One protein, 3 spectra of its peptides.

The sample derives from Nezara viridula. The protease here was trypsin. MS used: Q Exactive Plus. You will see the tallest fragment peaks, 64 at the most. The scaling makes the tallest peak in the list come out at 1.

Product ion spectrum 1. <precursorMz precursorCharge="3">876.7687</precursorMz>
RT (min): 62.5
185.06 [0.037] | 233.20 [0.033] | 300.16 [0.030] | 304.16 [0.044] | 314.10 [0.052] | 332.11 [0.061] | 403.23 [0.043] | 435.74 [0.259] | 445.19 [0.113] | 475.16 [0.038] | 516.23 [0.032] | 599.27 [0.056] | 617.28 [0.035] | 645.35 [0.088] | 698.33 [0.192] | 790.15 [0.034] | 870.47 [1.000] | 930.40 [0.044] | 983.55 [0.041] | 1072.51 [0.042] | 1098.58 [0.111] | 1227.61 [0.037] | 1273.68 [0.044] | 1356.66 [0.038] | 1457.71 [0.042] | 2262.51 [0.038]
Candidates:
1. DSELATVLQDVTEEDIPQELVER | 0.99
Identified fragments: b2-H2O+ (185.06), y2+ (304.16), b3-H2O+ (314.10), b3+ (332.11), y3+ (403.23), y7++ (435.74), b4+ (445.19), internal TEED (475.16), b5+ (516.23), b6-H2O+ (599.27), b6+ (617.28), y5+ (645.35), b7-H2O+ (698.33), y7+ (870.47), y8+ (983.55), b10+ (1072.51), y9+ (1098.58), y10+ (1227.61), y11+ (1356.66), y12+ (1457.71)

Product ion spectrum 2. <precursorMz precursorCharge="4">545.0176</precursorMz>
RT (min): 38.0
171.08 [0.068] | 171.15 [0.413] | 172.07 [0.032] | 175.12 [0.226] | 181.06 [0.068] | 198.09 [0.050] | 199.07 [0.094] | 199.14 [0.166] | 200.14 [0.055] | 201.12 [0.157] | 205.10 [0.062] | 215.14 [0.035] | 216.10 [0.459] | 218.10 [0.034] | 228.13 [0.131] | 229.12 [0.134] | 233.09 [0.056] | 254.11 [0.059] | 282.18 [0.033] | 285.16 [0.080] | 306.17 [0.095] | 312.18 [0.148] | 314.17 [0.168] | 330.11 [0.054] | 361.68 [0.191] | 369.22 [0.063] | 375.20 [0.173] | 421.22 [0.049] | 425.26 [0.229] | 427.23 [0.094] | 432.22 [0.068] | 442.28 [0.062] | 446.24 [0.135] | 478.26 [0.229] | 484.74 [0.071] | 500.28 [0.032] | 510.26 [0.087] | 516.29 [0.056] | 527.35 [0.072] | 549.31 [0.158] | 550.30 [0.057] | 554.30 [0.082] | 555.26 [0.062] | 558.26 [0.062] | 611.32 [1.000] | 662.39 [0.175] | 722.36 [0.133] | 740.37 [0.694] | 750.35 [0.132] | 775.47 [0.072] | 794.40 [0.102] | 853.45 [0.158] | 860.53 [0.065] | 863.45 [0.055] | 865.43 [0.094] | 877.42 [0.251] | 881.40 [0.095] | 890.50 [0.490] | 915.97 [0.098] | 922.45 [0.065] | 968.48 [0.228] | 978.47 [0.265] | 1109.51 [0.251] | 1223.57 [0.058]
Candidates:
1. TNMTYRPTMLDIEGELHR | 0.99
Identified fragments: y1+ (175.12), b2-H2O+ (198.09), b2-NH3+ (199.07), internal LD-CO (201.12), internal MT-CO (205.10), b2+ (216.10), internal LD (229.12), internal MT (233.09), y7+++ (285.16), y5++ (306.17), y2+ (312.18), b3-NH3+ (330.11), y6-H2O++ (361.68), internal TYR (421.22), y3+ (425.26), y7++ (427.23), y8++ (484.74), y4+ (554.30), internal PTMLD (558.26), y5+ (611.32), y6-H2O+ (722.36), y6+ (740.37), y7+ (853.45), y14++ (865.43), y15++ (915.97), y8+ (968.48)
Probably co-isolated: VVDLLAPYAK, 2+, precursor 544.82. Ions: b2+ (199.14), b3+ (314.17), y4+ (478.26), y5+ (549.31), y6+ (662.39), y7+ (775.47), y8+ (890.50)

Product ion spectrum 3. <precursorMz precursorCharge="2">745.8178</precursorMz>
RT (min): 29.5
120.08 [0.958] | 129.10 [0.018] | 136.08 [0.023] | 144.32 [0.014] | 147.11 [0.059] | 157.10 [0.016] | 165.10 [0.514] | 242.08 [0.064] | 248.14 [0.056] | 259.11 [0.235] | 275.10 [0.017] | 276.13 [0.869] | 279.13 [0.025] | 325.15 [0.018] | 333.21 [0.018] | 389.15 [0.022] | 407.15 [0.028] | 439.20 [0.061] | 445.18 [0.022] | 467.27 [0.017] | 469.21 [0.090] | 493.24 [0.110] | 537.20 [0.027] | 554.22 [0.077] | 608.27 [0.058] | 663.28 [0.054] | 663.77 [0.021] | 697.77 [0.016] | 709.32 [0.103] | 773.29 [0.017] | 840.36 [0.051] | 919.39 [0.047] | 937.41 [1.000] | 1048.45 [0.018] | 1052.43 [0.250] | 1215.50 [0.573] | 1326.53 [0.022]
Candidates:
1. FQYDPMTDC(cam)SVK | 0.99
Identified fragments: F immonium (120.08), y1-H2O+ (129.10), Y immonium (136.08), y1+ (147.11), a2+ (248.14), b2-NH3+ (259.11), b2+ (276.13), y3+ (333.21), internal QYD (407.15), b3+ (439.20), internal DPMT (445.18), y8++ (469.21), y4+ (493.24), b4-NH3+ (537.20), b4+ (554.22), y5+ (608.27), y11-H2O++ (663.28), y11-NH3++ (663.77), y6+ (709.32), y7+ (840.36), y8-H2O+ (919.39), y8+ (937.41), y9+ (1052.43), y10+ (1215.50)

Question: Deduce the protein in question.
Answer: Ubiquitin carboxyl-terminal hydrolase 7 (NEZAVI_LOCUS86, A0A9P0GUK6).

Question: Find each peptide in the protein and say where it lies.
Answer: FQYDPMTDCSVK (410-421), DSELATVLQDVTEEDIPQELVER (523-545), TNMTYRPTMLDIEGELHR (631-648).

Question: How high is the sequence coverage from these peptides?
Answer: The coverage comes to 53 of 1127 residues, or 5%.